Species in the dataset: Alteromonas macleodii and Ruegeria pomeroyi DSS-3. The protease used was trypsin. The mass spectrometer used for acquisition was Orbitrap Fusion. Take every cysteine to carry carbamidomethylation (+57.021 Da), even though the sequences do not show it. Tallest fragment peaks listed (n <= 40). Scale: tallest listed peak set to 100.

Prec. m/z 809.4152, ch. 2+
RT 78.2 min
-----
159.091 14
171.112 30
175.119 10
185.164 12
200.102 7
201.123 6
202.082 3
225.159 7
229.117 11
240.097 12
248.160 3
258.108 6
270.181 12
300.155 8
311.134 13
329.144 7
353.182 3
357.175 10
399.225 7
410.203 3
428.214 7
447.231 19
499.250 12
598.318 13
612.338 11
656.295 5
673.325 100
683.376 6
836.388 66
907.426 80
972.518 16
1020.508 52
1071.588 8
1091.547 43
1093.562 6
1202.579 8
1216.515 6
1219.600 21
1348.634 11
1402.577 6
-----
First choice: VAVEQALAYPEGSAGR
P(correct): 0.99
Formula: C70H112N20O24
Monoisotopic mass: 1616.8158 Da
Error: +0.0 ppm
Source protein: Magnesium transporter MgtE (mgtE, Q5LP93)
Location: 138-153
Protein's organism: Ruegeria pomeroyi
Ion assignments:
- y7, 673.325
- y9, 907.426
- y8, 836.388
- y10, 1020.508
- y11, 1091.547
- b2, 171.112
- y12, 1219.600
- y5, 447.231
- b6, 598.318
- internal EQA-H2O, 311.134
- b3, 270.181
- internal EQ-H2O, 240.097
- y13, 1348.634
- internal VE, 229.117
- internal VEQ, 357.175
- y1, 175.119
- y12-NH3, 1202.579
- internal AVE, 300.155
- b4, 399.225
- internal EQA, 329.144
- internal AVEQ, 428.214
- internal QA, 200.102
- internal EQ, 258.108
- internal VE-CO, 201.123
- y7-NH3, 656.295